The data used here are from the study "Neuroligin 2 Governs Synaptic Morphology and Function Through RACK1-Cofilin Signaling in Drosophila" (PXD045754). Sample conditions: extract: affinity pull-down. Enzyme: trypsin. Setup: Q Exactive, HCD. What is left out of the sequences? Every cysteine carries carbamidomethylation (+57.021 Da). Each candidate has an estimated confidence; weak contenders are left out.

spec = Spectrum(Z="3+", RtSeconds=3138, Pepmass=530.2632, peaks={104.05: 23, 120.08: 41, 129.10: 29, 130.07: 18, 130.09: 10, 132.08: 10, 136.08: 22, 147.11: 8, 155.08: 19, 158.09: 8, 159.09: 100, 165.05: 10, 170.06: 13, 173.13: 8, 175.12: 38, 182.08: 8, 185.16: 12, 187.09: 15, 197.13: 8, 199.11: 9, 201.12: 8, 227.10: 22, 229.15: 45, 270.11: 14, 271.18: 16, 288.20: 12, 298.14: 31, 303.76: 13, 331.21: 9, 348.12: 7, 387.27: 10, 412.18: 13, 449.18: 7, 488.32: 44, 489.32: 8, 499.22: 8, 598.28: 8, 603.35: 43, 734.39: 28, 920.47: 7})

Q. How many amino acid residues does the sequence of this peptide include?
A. 14 residues long.

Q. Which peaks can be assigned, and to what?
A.
- W immonium, 159.09
- y(4)+, 488.32
- y(5)+, 603.35
- y(1)+, 175.12
- internal PEA, 298.14
- y(6)+, 734.39
- M immonium, 104.05
- internal PE, 227.10
- y(2)-NH3+, 271.18
- internal PEAN, 412.18
- y(2)+, 288.20
- y(3)+, 387.27
- internal PE-CO, 199.11
- internal TV, 201.12
- b(2)+, 197.13
- y(1)-NH3+, 158.09
- internal TV-CO, 173.13
- b(6)+, 598.28
- internal PEANS, 499.22
- y(7)+, 920.47
- internal MDT, 348.12

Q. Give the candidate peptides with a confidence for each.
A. VPEANSAWMDTVIR
Reliability: 0.99